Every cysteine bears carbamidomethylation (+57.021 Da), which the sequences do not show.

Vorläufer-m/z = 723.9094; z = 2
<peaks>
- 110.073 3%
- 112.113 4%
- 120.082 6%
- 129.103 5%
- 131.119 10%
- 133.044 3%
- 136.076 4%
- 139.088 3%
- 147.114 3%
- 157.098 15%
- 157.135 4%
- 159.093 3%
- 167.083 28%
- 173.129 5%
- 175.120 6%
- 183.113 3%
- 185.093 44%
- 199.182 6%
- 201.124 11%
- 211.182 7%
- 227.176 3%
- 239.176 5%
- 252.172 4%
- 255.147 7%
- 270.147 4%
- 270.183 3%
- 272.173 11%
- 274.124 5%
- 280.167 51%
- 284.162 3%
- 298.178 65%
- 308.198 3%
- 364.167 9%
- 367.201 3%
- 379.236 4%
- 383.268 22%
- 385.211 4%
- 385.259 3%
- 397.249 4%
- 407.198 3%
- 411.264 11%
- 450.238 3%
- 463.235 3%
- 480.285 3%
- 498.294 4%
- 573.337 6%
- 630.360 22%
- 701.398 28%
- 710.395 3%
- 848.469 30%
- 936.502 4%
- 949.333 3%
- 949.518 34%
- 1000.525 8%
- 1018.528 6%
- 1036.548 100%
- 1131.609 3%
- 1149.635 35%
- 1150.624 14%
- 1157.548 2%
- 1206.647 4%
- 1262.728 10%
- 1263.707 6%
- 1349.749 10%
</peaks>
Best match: PSLISTFAGSTIPR
ID confidence: low, 50%
Close rivals: PSLISTFAGSTLPR [low, 50%]
The I/L forms fit the peaks equally well.
Observed mass: 1445.804 Da
Peak identities (best match): 120.082 = imm F, 157.098 = a2, 167.083 = b2-H2O, 173.129 = internal SL-CO, 175.120 = y1, 183.113 = internal SL-H2O, 185.093 = b2, 199.182 = internal LI-CO, 201.124 = internal SL, 227.176 = internal LI, 255.147 = y2-NH3, 270.183 = a3, 272.173 = y2, 280.167 = b3-H2O, 298.178 = b3, 383.268 = a4, 385.259 = y3, 407.198 = internal STFA, 411.264 = b4, 480.285 = b5-H2O, 498.294 = b5, 573.337 = y5, 630.360 = y6, 701.398 = y7, 848.469 = y8, 949.518 = y9, 1018.528 = y10-H2O, 1036.548 = y10, 1131.609 = y11-H2O, 1149.635 = y11, 1262.728 = y12, 1349.749 = y13

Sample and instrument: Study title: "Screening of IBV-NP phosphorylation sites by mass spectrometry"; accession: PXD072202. Species listed for the study: Influenza B virus and Influenza B virus (B/Yamanashi/61/2008). The study asks how the cellular phosphatase PPM1G regulates influenza virus nucleoprotein (NP) phosphorylation, polymerization and degradation during viral replication. This dataset is a single in-gel digest run used to map phosphorylation sites on influenza B virus NP. Sample conditions: strain: B/Yamanashi/61/2008; extract: in-gel tryptic digest. The protease here was trypsin. Note that the instrument was Q Exactive.